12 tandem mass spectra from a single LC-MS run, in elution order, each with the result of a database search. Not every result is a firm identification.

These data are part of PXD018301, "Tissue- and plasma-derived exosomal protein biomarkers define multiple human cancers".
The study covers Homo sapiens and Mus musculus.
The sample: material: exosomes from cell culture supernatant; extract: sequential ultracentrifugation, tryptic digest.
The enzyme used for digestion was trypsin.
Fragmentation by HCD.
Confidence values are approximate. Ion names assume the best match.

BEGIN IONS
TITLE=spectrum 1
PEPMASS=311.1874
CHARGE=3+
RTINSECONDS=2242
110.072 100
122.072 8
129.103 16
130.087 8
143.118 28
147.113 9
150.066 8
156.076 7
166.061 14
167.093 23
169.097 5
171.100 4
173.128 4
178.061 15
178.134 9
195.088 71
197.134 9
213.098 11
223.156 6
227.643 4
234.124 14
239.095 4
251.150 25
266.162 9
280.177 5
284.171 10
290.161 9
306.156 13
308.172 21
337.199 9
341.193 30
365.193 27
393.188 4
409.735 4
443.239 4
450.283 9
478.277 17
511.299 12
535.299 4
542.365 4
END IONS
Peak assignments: none
Interpretation: unidentified
Precursor neutral mass: 930.540 Da

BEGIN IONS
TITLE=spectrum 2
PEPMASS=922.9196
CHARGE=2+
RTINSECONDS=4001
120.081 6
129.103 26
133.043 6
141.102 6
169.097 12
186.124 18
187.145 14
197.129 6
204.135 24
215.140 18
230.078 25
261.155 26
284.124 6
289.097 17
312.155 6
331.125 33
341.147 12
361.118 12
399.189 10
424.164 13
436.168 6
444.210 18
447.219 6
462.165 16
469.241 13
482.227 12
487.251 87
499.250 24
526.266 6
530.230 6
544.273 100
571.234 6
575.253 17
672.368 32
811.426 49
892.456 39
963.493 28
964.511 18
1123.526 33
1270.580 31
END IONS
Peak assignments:
120.081: F immonium
129.103: y1-H2O
133.043: C(cam) immonium
186.124: y2-H2O
187.145: a2
197.129: b2-H2O
204.135: y2
215.140: b2
230.078: internal-DN
289.097: internal-C[+57.0215]AG
312.155: b3-H2O
331.125: internal-TDN
341.147: internal-PGE[+57.0215]
361.118: internal-DNM
436.168: internal-FC[+57.0215]AG
444.210: b4
447.219: y4
462.165: internal-TDNM
469.241: internal-KPGE[+57.0215]
526.266: y5-H2O
544.273: y5
575.253: b5
672.368: y6
892.456: y8
963.493: y9
1123.526: y10
1270.580: y11
Interpretation: ITDNMFC[+57.0215]AGYKPGE[+57.0215]GK (uncertain, 40%); alternatively ITDNMFC[+57.0215]AGYKPGEGK[+57.0215] (outside chance, 30%)
Precursor neutral mass: 1843.825 Da

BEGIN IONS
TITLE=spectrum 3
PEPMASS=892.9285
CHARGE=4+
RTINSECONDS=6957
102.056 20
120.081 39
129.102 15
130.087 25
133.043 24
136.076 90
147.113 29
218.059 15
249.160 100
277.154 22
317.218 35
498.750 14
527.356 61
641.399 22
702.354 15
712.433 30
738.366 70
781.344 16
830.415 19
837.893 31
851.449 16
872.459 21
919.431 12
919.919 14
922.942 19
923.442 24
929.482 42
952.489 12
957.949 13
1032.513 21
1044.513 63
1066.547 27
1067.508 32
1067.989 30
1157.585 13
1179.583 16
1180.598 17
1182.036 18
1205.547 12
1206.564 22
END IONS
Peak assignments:
102.056: E immonium
120.081: F immonium
129.102: y1-H2O
130.087: y1-NH3
133.043: C(cam) immonium
136.076: Y immonium
147.113: y1
218.059: internal-GC[+57.0215]
249.160: a2
277.154: b2
317.218: y3
527.356: y5
641.399: y6
712.433: y7
872.459: y8
919.431: b15 2+
929.482: y9
1032.513: b17 2+
1044.513: y10
1157.585: y11
1179.583: y21-H2O 2+
1205.547: b20 2+
Interpretation: LYPTSC[+57.0215]HTAC[+57.0215]TLRFELLGC[+57.0215]ELN[+0.9840]GC[+57.0215]ANPLGLK at M+2 (probable, 90%)
Elemental formula: C153H244N42O48S4 | Intensity explained: 64% | Bond coverage: 12 of 30 | Precursor neutral mass: 3567.685 Da (M+2 peak) | Order taken from the database: L1-Y2, P3-E15, G18-E20, P27-L28, G29-L30

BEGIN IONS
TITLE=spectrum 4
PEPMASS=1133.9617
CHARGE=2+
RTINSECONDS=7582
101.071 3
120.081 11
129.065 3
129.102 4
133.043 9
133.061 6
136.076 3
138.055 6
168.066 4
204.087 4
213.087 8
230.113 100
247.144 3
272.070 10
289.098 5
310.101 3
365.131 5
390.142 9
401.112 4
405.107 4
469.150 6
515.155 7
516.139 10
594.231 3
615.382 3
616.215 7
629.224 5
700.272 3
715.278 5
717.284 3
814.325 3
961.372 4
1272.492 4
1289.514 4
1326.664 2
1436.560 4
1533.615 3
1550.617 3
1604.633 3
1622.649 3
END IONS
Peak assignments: none
Interpretation: unidentified
Precursor neutral mass: 2265.909 Da

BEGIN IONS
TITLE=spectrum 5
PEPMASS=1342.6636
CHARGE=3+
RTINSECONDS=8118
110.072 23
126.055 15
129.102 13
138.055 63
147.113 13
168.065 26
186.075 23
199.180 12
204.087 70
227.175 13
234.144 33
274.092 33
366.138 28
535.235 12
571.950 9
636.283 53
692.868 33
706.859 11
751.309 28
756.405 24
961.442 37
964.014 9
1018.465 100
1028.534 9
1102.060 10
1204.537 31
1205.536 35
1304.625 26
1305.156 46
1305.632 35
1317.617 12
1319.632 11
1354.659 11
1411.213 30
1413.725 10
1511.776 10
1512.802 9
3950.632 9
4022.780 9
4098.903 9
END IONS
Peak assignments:
110.072: H immonium
129.102: y1-H2O
147.113: y1
199.180: a2
227.175: b2
234.144: y2
535.235: y5
636.283: y6
706.859: b12 2+
751.309: y7
756.405: b13 2+
961.442: y9
964.014: b18 2+
1018.465: y10
1028.534: b19 2+
1102.060: b20 2+
1204.537: y11
1205.536: y22-NH3 2+
1304.625: y35 3+
1305.156: b23 2+
1317.617: y12
1354.659: b24 2+
1411.213: b25 2+
1511.776: b13
Interpretation: LLLQNTDRFSSHVSGTLGQ[+0.9840]FYQDVLWGPLDTADDSK at M+1 (favoured, 80%); alternatively LLLQNTDRFSSHVSGTLGQFYQDVLWGPLDTADDSK at M+2 (outside chance, 5%)
Precursor neutral mass: 4024.969 Da (M+1 peak)

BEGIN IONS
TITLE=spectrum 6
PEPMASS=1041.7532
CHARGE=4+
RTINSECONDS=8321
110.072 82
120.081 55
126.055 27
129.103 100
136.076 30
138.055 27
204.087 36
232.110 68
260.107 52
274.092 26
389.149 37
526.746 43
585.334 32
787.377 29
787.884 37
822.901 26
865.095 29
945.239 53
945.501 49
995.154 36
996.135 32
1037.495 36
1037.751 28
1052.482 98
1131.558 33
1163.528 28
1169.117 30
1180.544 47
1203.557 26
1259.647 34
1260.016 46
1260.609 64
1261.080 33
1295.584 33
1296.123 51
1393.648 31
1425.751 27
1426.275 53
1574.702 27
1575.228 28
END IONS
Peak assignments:
110.072: H immonium
120.081: F immonium
136.076: Y immonium
526.746: y8 2+
787.377: b14 2+
787.884: b14 2+ M+1
822.901: b15 2+
995.154: b26 3+
1052.482: y8
1131.558: b10
1163.528: y9-NH3
1180.544: y9
1203.557: y19 2+
1260.609: b11-H2O
1295.584: y10
Interpretation: KFDLGQDVIDFTGHALALYRTDDYLDQPC[+57.0215]YETINR at M+1 (uncertain, 40%)
Precursor neutral mass: 4162.984 Da (M+1 peak)

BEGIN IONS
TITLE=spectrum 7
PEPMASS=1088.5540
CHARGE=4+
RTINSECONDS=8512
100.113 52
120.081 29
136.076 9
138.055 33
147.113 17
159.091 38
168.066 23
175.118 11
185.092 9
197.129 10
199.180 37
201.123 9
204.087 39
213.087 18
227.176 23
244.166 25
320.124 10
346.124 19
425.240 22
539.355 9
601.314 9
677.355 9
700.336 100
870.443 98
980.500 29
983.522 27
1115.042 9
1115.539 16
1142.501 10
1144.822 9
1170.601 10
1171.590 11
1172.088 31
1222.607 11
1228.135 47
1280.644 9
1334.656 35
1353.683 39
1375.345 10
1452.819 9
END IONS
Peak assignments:
120.081: F immonium
159.091: W immonium
175.118: y1
185.092: internal-PS
199.180: internal-LL-CO
201.123: a2
213.087: internal-PD
227.176: internal-LL
677.355: y12 2+
700.336: y6
870.443: y8
983.522: y9
1115.042: b18 2+
1115.539: b18 2+ M+1
1171.590: b19 2+
1172.088: b19 2+ M+1
1228.135: b20 2+
1353.683: y12
Interpretation: DIQMPDGIRREEFVQWVELLPDTQTPSWLGLPNNAER at M+1 (uncertain, 50%)
Precursor neutral mass: 4350.187 Da (M+1 peak)

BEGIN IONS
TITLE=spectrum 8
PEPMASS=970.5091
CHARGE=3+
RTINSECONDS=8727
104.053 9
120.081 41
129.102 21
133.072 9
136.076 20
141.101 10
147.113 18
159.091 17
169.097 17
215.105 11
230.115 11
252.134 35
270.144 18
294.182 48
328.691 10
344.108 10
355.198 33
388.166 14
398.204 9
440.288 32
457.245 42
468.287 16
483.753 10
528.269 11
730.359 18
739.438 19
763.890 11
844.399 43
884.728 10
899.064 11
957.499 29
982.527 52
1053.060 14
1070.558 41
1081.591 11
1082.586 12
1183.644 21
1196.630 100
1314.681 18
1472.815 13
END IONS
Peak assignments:
104.053: M immonium
120.081: F immonium
129.102: y1-H2O
136.076: Y immonium
141.101: internal-PA-CO
147.113: y1
169.097: internal-PA
252.134: internal-PAT-H2O
270.144: internal-PAT
294.182: y2
388.166: internal-LNC[+57.0215]
457.245: y3
730.359: y5
763.890: y12-H2O 2+
844.399: y6
957.499: y7
1070.558: y8
1081.591: b20-NH3 2+
1183.644: y9
1196.630: b11
1314.681: y10
Interpretation: GLIKEALENIDPATQ[+0.9840]MLILNC[+57.0215]IYFK at M+1 (uncertain, 60%); alternatively GLIKEALENIDPATQMLILNC[+57.0215]IYFK at M+2 (outside chance, 25%); alternatively GLIKEALEN[+0.9840]IDPATQMLILNC[+57.0215]IYFK at M+1 (outside chance, 5%)
Precursor neutral mass: 2908.505 Da (M+1 peak)

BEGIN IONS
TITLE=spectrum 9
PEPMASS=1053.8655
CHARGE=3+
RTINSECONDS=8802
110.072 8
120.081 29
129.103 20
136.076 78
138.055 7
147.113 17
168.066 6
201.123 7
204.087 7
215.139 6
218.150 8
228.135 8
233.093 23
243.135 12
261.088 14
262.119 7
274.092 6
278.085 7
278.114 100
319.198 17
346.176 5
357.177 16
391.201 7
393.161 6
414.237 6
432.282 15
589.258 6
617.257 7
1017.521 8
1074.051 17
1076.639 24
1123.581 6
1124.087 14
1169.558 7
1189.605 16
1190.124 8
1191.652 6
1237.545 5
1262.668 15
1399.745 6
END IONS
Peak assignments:
110.072: H immonium
120.081: F immonium
129.103: y1-H2O
136.076: Y immonium
147.113: y1
201.123: y2-NH3
215.139: internal-LT
218.150: y2
228.135: internal-NL
243.135: internal-LE
261.088: b2-NH3
262.119: internal-NF
278.114: b2
319.198: y3
357.177: internal-NLE
391.201: b3
432.282: y4
617.257: b5-NH3
1076.639: y10
1191.652: y11
1237.545: b10-NH3
1399.745: y13
Interpretation: YNLENFM[+15.9949]VINAVAFDHADPSIFTVLTAK at M+3 (probable, 85%)
Elemental formula: C145H218N34O43S | Intensity explained: 71% | Bond coverage: 9 of 27 | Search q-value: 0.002 | Precursor neutral mass: 3158.575 Da (M+3 peak) | Order taken from the database: Y1-N2, E4-D15, H16-A17, P19-V24

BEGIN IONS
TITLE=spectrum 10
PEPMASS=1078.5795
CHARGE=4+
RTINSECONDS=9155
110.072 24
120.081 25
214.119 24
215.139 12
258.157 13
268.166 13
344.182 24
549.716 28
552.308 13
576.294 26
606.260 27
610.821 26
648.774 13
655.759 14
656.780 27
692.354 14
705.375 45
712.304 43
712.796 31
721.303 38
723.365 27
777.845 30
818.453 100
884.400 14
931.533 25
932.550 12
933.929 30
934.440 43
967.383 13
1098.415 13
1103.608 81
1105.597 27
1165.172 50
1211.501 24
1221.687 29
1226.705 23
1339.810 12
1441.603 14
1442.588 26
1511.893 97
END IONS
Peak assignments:
110.072: H immonium
120.081: F immonium
214.119: internal-VN
215.139: internal-LT
258.157: b2
268.166: internal-LPG
344.182: internal-LTE
549.716: b8 2+
552.308: y10 2+
576.294: y5
606.260: b9 2+
656.780: b10 2+
712.304: b11-H2O 2+
712.796: b11-NH3 2+
721.303: b11 2+
723.365: y6
777.845: b12 2+
818.453: y7-H2O
884.400: b14 2+
931.533: y8-H2O
933.929: b15 2+
967.383: b7
1098.415: b8
1103.608: y10
1165.172: y22 2+
1211.501: b9
1221.687: y23 2+
1441.603: b11
1511.893: y14
Interpretation: TRQC[+57.0215]C[+57.0215]FNMLTELVNVLPGALTQHIPVLVPGIIFSLNDK at M+3 (probable, 90%)
Elemental formula: C193H315N51O54S3 | Intensity explained: 78% | Bond coverage: 14 of 37 | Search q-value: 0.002 | Precursor neutral mass: 4310.289 Da (M+3 peak) | Order taken from the database: T1-R2, Q3-N7, V13-N14, P17-I24, P25-V28, P29-I32, S34-K38

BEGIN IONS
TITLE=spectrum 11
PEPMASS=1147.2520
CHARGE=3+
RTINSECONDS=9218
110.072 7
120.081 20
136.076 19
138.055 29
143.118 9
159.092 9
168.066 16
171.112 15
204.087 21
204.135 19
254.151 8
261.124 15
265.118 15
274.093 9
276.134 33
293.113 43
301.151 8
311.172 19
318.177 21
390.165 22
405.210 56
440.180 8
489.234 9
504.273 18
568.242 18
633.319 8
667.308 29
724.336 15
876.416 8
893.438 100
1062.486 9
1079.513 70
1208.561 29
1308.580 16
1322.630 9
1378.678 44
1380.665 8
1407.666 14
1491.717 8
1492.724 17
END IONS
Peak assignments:
120.081: F immonium
136.076: Y immonium
143.118: internal-GL-CO
159.092: W immonium
171.112: internal-GL
204.135: y2
254.151: internal-VGP
261.124: internal-PY
265.118: a2
276.134: internal-FQ
293.113: b2
301.151: y3-NH3
318.177: y3
390.165: internal-PYE
405.210: y4
440.180: b3
489.234: internal-PYEV
504.273: y5
568.242: b4
633.319: y6
667.308: b5
724.336: b6
876.416: y8-NH3
893.438: y8
1062.486: y9-NH3
1079.513: y9
1208.561: y10
1308.580: b12
1378.678: y12
1407.666: b13
Interpretation: YEFQVGPMGEGLVGLGTLVLGLEWPYEVSNGK at M+1 (secure, 99%)
Elemental formula: C159H240N36O47S | Intensity explained: 83% | Bond coverage: 16 of 31 | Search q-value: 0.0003 | Precursor neutral mass: 3438.734 Da (M+1 peak) | Order taken from the database: Y1-E2, P7-L12, G14-L20, G21-L22, P25-Y26, G31-K32

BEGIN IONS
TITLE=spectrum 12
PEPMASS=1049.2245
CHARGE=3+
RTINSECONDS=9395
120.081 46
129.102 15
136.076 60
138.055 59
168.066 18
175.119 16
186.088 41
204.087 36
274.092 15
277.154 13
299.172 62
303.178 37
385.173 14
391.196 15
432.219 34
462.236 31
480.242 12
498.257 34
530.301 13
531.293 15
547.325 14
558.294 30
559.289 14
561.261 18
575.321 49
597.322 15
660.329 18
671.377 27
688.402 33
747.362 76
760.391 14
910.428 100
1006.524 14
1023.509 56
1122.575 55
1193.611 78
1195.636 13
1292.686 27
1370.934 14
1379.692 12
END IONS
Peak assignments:
120.081: F immonium
136.076: Y immonium
175.119: y1
186.088: b2
277.154: internal-LY
299.172: b3
303.178: y2
385.173: internal-PTGE
391.196: internal-NLY
432.219: y3
462.236: b4
498.257: internal-PTGEI
547.325: a5
558.294: b5-NH3
561.261: y4
575.321: b5
597.322: y10 2+
660.329: y5
671.377: b6-NH3
688.402: b6
747.362: y6
910.428: y7
1023.509: y8
1122.575: y9
1193.611: y10
1292.686: y11
Interpretation: ANLYLLPTGEIVYFVASVAVLYSVEEQR at M+2 (secure, 99%)
Elemental formula: C147H227N33O43 | Intensity explained: 79% | Bond coverage: 16 of 27 | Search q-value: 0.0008 | Precursor neutral mass: 3144.652 Da (M+2 peak) | Order taken from the database: A1-N2, P7-S17